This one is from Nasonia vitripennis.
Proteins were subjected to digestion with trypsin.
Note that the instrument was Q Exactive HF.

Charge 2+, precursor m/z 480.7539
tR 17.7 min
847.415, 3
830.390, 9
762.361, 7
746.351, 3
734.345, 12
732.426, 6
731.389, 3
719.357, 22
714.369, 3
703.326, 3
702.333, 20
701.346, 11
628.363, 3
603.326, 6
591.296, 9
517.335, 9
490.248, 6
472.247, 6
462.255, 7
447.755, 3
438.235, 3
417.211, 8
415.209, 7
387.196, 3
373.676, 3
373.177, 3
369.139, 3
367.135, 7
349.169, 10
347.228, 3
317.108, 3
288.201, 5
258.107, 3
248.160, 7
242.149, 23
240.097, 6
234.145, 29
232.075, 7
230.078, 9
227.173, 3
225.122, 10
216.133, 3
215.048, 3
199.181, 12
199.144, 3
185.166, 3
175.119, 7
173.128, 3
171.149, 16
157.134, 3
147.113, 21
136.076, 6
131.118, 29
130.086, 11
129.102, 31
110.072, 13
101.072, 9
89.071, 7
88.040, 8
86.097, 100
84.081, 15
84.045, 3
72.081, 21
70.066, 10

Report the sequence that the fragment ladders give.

From precursor m/z 480.7539 and charge 2+, the neutral mass comes to 959.493 Da.

y series (read from the C-terminus; start 19.018, water plus a proton):
y1 147.113: +128.095 = K
y2 234.145: +87.032 = S
y3 349.169: +115.024 = D
y4 462.255: +113.086 = L/I
y5 591.296: +129.041 = E
y6 719.357: +128.061 = Q
y7 847.415: +128.058 = Q
MH+ exceeds the last y ion by 113.09, corresponding to L/I

The peptide assignment is LQQELDSK, for which the calculated mass is 959.492 Da. Note that the steps do not separate L from I.

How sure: 99%
Annotation: 84.045 = Imm-E-H2O, 84.081 = Imm-K-NH3, 86.097 = Imm-L/I, 88.040 = Imm-D, 101.072 = Imm-Q, 129.102 = y1-H2O, 130.086 = y1-NH3, 147.113 = y1, 216.133 = y2-H2O, 225.122 = b2-NH3, 234.145 = y2, 240.097 = int QE-H2O, 242.149 = b2, 258.107 = int QE, 349.169 = y3, 415.209 = y7-H2O^2, 462.255 = y4, 591.296 = y5, 701.346 = y6-H2O, 702.333 = y6-NH3, 719.357 = y6, 830.390 = y7-NH3, 847.415 = y7